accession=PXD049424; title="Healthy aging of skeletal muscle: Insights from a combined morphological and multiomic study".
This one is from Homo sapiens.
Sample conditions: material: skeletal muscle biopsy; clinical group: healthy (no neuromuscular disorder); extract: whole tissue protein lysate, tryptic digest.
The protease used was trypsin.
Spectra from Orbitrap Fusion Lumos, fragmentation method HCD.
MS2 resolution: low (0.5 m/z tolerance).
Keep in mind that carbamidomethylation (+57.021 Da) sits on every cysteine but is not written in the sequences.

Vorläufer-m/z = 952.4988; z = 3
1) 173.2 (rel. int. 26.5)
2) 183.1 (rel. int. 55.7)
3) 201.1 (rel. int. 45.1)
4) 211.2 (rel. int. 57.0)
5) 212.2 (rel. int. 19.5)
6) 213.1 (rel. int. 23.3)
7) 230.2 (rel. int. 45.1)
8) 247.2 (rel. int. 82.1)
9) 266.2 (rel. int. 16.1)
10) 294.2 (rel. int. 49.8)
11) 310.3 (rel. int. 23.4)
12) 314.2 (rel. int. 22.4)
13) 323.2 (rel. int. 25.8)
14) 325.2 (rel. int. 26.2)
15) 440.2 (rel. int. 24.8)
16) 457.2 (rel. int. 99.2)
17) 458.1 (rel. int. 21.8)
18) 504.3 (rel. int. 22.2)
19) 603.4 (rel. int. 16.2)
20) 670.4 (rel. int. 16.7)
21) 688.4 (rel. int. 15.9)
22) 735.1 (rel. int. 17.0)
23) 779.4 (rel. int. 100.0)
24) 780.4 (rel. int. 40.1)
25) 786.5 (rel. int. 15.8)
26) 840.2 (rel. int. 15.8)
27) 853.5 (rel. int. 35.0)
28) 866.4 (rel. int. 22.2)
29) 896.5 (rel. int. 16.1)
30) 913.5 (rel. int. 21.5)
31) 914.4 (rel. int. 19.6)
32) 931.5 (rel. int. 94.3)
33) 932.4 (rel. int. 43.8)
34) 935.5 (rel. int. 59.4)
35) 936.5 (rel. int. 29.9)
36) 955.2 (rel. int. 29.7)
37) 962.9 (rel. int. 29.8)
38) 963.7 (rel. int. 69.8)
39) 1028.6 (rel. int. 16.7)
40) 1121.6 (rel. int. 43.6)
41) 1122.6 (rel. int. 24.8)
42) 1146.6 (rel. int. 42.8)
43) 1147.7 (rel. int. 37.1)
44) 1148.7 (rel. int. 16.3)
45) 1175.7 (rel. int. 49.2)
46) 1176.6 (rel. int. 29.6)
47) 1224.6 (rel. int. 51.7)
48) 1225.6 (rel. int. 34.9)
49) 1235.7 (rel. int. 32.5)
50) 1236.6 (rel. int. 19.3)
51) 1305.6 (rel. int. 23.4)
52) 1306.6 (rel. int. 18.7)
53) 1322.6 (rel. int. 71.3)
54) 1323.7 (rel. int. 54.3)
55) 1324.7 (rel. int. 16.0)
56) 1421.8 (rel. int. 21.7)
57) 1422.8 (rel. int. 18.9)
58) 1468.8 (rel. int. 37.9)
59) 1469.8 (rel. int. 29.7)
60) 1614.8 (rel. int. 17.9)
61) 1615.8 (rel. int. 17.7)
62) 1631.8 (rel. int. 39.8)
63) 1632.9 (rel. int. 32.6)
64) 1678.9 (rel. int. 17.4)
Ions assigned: [(247.2, "y2"), (457.2, "y4"), (779.4, "y7"), (935.5, "y8"), (1121.6, "y9"), (1235.7, "y10"), (1322.6, "y11"), (1421.8, "y12"), (1631.8, "y14"), (866.4, "y15 2+"), (962.9, "y17 2+"), (201.1, "b2"), (314.2, "b3"), (688.4, "b7"), (931.5, "b9"), (1028.6, "b10"), (1224.6, "b12"), (440.2, "y4-NH3"), (1614.8, "y14-NH3"), (183.1, "b2-H2O"), (670.4, "b7-H2O"), (913.5, "b9-H2O"), (173.2, "a2"), (1305.6, "y11-NH3 or b24 2+"), (458.1, "y4 M+1"), (780.4, "y7 M+1"), (932.4, "b9 M+1"), (936.5, "y8 M+1"), (1122.6, "y9 M+1"), (1225.6, "b12 M+1"), (1236.6, "y10 M+1"), (1323.7, "y11 M+1"), (1422.8, "y12 M+1"), (1615.8, "y14-NH3 M+1"), (1632.9, "y14 M+1")]
Peptide: SLLSSAENEPPVPLVSNWRPPQPINN, confident
Formula: C127H199N35O40
Source protein: Carbonic anhydrase 3 (CA3, P07451)
Residues: 227-252
Organism: Homo sapiens
Specificity: one end was not made by the enzyme